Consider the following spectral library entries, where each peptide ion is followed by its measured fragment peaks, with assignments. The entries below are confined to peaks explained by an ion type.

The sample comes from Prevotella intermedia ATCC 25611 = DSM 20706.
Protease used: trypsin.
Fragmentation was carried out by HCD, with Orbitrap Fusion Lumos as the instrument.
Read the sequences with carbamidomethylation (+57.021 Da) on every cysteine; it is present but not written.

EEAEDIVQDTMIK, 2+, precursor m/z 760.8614
102.055 10 a1
129.102 15 y1-H2O
147.113 22 y1
201.087 25 int EA
231.097 30 a2
241.082 26 b2-H2O
244.093 9 int QD
259.092 44 b2
260.197 16 y2
312.119 32 b3-H2O
316.114 38 int AED
330.130 11 b3
391.237 11 y3
441.162 13 b4-H2O
492.285 21 y4
556.189 31 b5-H2O
574.199 9 b5
607.313 27 y5
718.346 17 y6-NH3
735.371 48 y6
834.439 100 y7
947.524 28 y8
1062.549 53 y9
1191.590 22 y10
1262.630 29 y11
Match probability: 99%

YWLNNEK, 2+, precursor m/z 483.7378
84.081 5 Imm-K-NH3
86.096 7 Imm-L/I
129.102 8 y1-H2O
130.086 5 y1-NH3
136.076 100 Imm-Y
147.113 9 y1
159.092 14 Imm-W
228.134 6 int LN
229.093 3 int NN
244.093 4 int NE
258.145 4 y2-H2O
276.156 6 y2
322.155 37 a2
342.178 5 int LNN
350.150 14 b2
358.136 4 int NNE
373.172 5 y3-NH3
390.198 15 y3
393.693 7 y6-NH3^2+
471.220 5 int LNNE
487.215 8 y4-NH3
504.242 25 y4
600.299 7 y5-NH3
617.325 80 y5
786.380 3 y6-NH3
803.404 26 y6
Match probability: 99%

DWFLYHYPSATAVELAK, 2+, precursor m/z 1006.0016
110.071 15 Imm-H
129.102 13 y1-H2O
130.086 9 y1-NH3
147.113 16 y1
218.150 23 y2
273.135 15 int YH-CO
274.119 19 a2
284.104 9 b2-H2O
301.130 27 int YH
302.114 73 b2
331.234 18 y3
428.214 9 int PSATA
449.182 72 b3
460.277 16 y4
464.193 14 int YHY
527.284 9 int PSATAV
559.344 8 y5
562.267 32 b4
682.310 13 b11-H2O^2+
717.828 14 b12-H2O^2+
725.330 15 b5
726.833 8 b12^2+
834.393 17 a6
862.388 42 b6
986.551 100 y10
997.459 16 a7
1025.452 37 b7
1149.615 45 y11
1286.672 36 y12
1449.735 17 y13
1452.655 20 b12
1680.766 14 b14
Match probability: 99%

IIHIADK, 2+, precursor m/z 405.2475
84.080 17 Imm-K-NH3
86.096 100 Imm-L/I
110.071 45 Imm-H
129.102 27 y1-H2O
130.086 20 y1-NH3
147.113 22 y1
199.180 49 a2
223.155 45 int IH-CO
251.150 52 int IH
262.140 16 y2
292.164 43 y5^2+
322.187 8 int HIA
333.177 37 y3
348.706 8 y6^2+
364.235 33 b3
437.214 25 int HIAD
446.261 35 y4
583.320 37 y5
696.406 11 y6
Match probability: 99%